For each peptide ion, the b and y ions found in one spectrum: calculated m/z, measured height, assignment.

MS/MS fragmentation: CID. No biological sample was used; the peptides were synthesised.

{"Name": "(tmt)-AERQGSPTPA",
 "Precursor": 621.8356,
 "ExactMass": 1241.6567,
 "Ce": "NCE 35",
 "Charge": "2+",
 "peak_list": [[1056.564,0.340,"b8"],[942.464,0.060,"y9"],[858.463,0.170,"b6"],[813.421,0.170,"y8"],[771.431,0.080,"b5"],[714.410,0.040,"b4"],[657.320,0.010,"y7"],[586.351,0.770,"b3"],[577.312,0.220,"b9^2"],[529.262,1.000,"y6"],[478.262,0.110,"b7^2"],[472.240,0.040,"y5"],[471.736,0.050,"y9^2"],[430.250,0.340,"b2"],[407.214,0.120,"y8^2"],[386.219,0.070,"b5^2"],[385.208,0.050,"y4"],[301.207,0.050,"b1"],[288.155,0.020,"y3"],[187.108,0.210,"y2"]]}

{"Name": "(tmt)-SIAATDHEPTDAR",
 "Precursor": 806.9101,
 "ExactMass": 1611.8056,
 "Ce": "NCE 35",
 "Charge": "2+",
 "peak_list": [[1438.701,0.040,"b12"],[1367.664,0.490,"b11"],[1296.618,0.030,"y12"],[1252.637,0.020,"b10"],[1183.534,0.100,"y11"],[1151.589,0.010,"b9"],[1112.497,0.070,"y10"],[1054.537,0.240,"b8"],[1041.460,0.060,"y9"],[940.412,0.050,"y8"],[925.494,0.070,"b7"],[825.385,0.780,"y7"],[788.435,1.000,"b6"],[719.854,0.080,"b12^2"],[688.326,0.070,"y6"],[684.336,0.050,"b11^2"],[673.408,0.070,"b5"],[648.813,0.020,"y12^2"],[572.361,0.090,"b4"],[559.283,0.380,"y5"],[527.772,0.050,"b8^2"],[501.323,0.110,"b3"],[430.286,0.110,"b2"],[361.183,0.010,"y3"],[317.202,0.080,"b1"],[246.156,0.200,"y2"]]}

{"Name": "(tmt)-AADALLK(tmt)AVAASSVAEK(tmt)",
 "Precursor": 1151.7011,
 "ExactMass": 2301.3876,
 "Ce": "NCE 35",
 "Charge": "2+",
 "peak_list": [[1931.158,0.067,"y15"],[1927.126,0.315,"b16"],[1816.131,0.438,"y14"],[1798.084,0.180,"b15"],[1745.094,0.067,"y13"],[1727.047,0.101,"b14"],[1632.010,0.281,"y12"],[1627.978,0.090,"b13"],[1540.946,0.180,"b12"],[1518.926,0.360,"y11"],[1453.914,0.337,"b11"],[1382.877,0.461,"b10"],[1311.840,0.607,"b9"],[1212.772,0.416,"b8"],[1161.668,0.483,"y10"],[1141.734,0.472,"b7"],[1090.631,0.382,"y9"],[1001.601,0.169,"y16^2"],[991.562,0.697,"y8"],[966.083,0.112,"y15^2"],[964.067,0.157,"b16^2"],[920.525,0.517,"y7"],[908.569,1.000,"y14^2"],[899.546,0.124,"b15^2"],[873.050,0.090,"y13^2"],[864.027,0.034,"b14^2"],[849.488,0.427,"y6"],[816.508,0.079,"y12^2"],[814.493,0.056,"b13^2"],[784.477,0.202,"b6"],[770.977,0.045,"b12^2"],[762.456,0.180,"y5"],[759.966,0.101,"y11^2"],[727.461,0.079,"b11^2"],[691.942,0.056,"b10^2"],[675.424,0.090,"y4"],[671.393,0.247,"b5"],[656.424,0.056,"b9^2"],[606.889,0.056,"b8^2"],[576.355,0.225,"y3"],[558.308,0.169,"b4"],[505.318,0.169,"y2"],[487.271,0.494,"b3"],[376.276,0.337,"y1"],[372.244,0.011,"b2"]]}

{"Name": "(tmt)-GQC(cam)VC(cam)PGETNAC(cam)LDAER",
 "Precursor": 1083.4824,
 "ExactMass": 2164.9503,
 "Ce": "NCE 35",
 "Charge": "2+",
 "peak_list": [[1991.846,0.130,"b16"],[1862.803,0.040,"b15"],[1791.766,0.380,"b14"],[1751.715,0.080,"y15"],[1676.739,0.050,"b13"],[1591.684,0.100,"y14"],[1563.655,0.050,"b12"],[1492.615,0.340,"y13"],[1403.625,0.100,"b11"],[1332.585,1.000,"y12"],[1235.532,0.120,"y11"],[1218.544,0.090,"b9"],[1178.511,0.040,"y10"],[1117.497,0.300,"b8"],[1049.468,0.330,"y9"],[988.454,0.080,"b7"],[948.420,0.100,"y8"],[940.390,0.020,"y16^2"],[931.433,0.080,"b6"],[834.380,0.750,"b5"],[796.346,0.020,"y14^2"],[763.340,0.090,"y6"],[746.811,0.030,"y13^2"],[674.349,0.290,"b4"],[603.310,0.030,"y5"],[575.281,0.270,"b3"],[490.226,0.040,"y4"],[415.250,0.090,"b2"],[375.199,0.230,"y3"]]}

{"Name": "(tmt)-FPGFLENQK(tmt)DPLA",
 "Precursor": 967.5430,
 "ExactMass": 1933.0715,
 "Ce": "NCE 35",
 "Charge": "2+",
 "peak_list": [[1557.847,0.090,"y12"],[1460.795,0.010,"y11"],[1256.705,0.020,"y9"],[1162.609,0.020,"b8"],[1143.621,0.030,"y8"],[1034.551,0.010,"b7"],[1014.578,0.030,"y7"],[923.019,0.080,"b12^2"],[920.508,0.040,"b6"],[900.535,0.100,"y6"],[866.477,0.020,"b11^2"],[817.951,1.000,"b10^2"],[791.465,0.030,"b5"],[779.427,0.090,"y12^2"],[772.477,0.030,"y5"],[760.437,0.070,"b9^2"],[678.381,0.020,"b4"],[377.239,0.060,"b1"]]}

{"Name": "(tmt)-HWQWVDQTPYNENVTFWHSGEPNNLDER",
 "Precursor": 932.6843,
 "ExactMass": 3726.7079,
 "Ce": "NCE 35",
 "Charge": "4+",
 "peak_list": [[1453.646,0.010,"y12"],[1431.142,0.020,"y24^2"],[1381.608,0.120,"y23^2"],[1324.094,0.030,"y22^2"],[1310.648,0.070,"b8"],[1267.566,0.020,"y11"],[1260.065,0.130,"y21^2"],[1209.600,1.000,"b7"],[1161.015,0.050,"y19^2"],[1142.192,0.020,"b26^3"],[1130.507,0.040,"y10"],[1081.542,0.080,"b6"],[1079.483,0.070,"y18^2"],[1064.508,0.010,"b15^2"],[1059.143,0.020,"y26^3"],[1043.475,0.030,"y9"],[1022.461,0.050,"y17^2"],[1016.457,0.020,"y25^3"],[1013.984,0.030,"b14^2"],[986.454,0.010,"y8"],[966.515,0.100,"b5"],[964.450,0.010,"b13^2"],[957.940,0.060,"y16^2"],[954.430,0.010,"y24^3"],[914.761,0.020,"b20^3"],[907.428,0.010,"b12^2"],[900.919,0.080,"y15^2"],[895.754,0.010,"b19^3"],[883.065,0.020,"y22^3"],[867.446,0.070,"b4"],[866.743,0.010,"b18^3"],[857.411,0.060,"y7"],[851.384,0.040,"y14^2"],[842.907,0.020,"b11^2"],[840.379,0.090,"y21^3"],[806.696,0.360,"y20^3"],[800.861,0.050,"y13^2"],[785.886,0.010,"b10^2"],[760.358,0.020,"y6"],[727.326,0.020,"y12^2"],[681.977,0.040,"y17^3"],[681.367,0.110,"b3"],[655.828,0.160,"b8^2"],[646.315,0.080,"y5"],[634.287,0.060,"y11^2"],[605.304,0.100,"b7^2"],[553.308,0.030,"b2"],[541.274,0.070,"b6^2"],[483.761,0.040,"b5^2"],[434.227,0.100,"b4^2"],[367.229,0.020,"b1"],[341.187,0.020,"b3^2"],[304.162,0.020,"y2"]]}

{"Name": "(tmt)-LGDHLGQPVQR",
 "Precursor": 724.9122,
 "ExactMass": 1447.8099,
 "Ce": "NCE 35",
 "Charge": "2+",
 "peak_list": [[1274.705,0.090,"b10"],[1146.647,0.040,"b9"],[1106.570,0.120,"y10"],[1049.549,0.030,"y9"],[950.526,0.220,"b7"],[934.522,1.000,"y8"],[822.467,0.050,"b6"],[797.463,0.080,"y7"],[765.446,0.090,"b5"],[684.379,0.170,"y6"],[652.362,0.110,"b4"],[637.856,0.060,"b10^2"],[627.357,0.020,"y5"],[573.827,0.040,"b9^2"],[553.789,0.010,"y10^2"],[524.293,0.020,"b8^2"],[515.303,0.950,"b3"],[499.299,0.140,"y4"],[475.766,0.050,"b7^2"],[411.737,0.010,"b6^2"],[400.276,0.040,"b2"],[343.254,0.060,"b1"],[303.178,0.010,"y2"]]}

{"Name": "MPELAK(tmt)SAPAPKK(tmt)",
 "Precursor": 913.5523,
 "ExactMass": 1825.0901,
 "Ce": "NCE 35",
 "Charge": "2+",
 "peak_list": [[1695.057,0.010,"y12"],[1598.004,0.180,"y11"],[1468.962,0.130,"y10"],[1450.829,0.390,"b12"],[1355.877,0.210,"y9"],[1322.734,0.210,"b11"],[1284.840,0.250,"y8"],[1225.681,0.040,"b10"],[1154.644,0.080,"b9"],[1057.591,0.140,"b8"],[986.554,0.050,"b7"],[927.582,0.080,"y7"],[899.522,0.400,"b6"],[848.032,0.230,"y12^2"],[840.550,0.500,"y6"],[799.506,0.300,"y11^2"],[769.513,0.060,"y5"],[725.918,0.220,"b12^2"],[678.442,0.290,"y9^2"],[672.461,0.090,"y4"],[661.871,0.160,"b11^2"],[642.924,0.110,"y8^2"],[613.344,0.120,"b10^2"],[601.423,0.130,"y3"],[577.826,0.040,"b9^2"],[542.264,0.260,"b5"],[529.299,0.120,"b8^2"],[504.371,0.320,"y2"],[493.781,0.020,"b7^2"],[471.227,0.310,"b4"],[464.295,0.050,"y7^2"],[450.265,0.220,"b6^2"],[376.276,1.000,"y1"],[358.143,0.060,"b3"]]}

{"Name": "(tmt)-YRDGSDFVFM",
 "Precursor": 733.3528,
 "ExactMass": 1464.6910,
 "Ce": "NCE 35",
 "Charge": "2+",
 "peak_list": [[1316.647,0.020,"b9"],[1169.579,0.240,"b8"],[1073.472,0.020,"y9"],[1070.510,0.110,"b7"],[923.442,0.130,"b6"],[917.371,0.020,"y8"],[808.415,0.010,"b5"],[802.344,0.020,"y7"],[721.383,0.010,"b4"],[664.362,0.230,"b3"],[658.291,0.530,"y5"],[585.293,0.690,"b8^2"],[549.335,0.020,"b2"],[543.264,0.020,"y4"],[537.240,0.010,"y9^2"],[535.759,0.250,"b7^2"],[462.225,1.000,"b6^2"],[404.711,0.020,"b5^2"],[393.234,0.010,"b1"],[297.127,0.100,"y2"]]}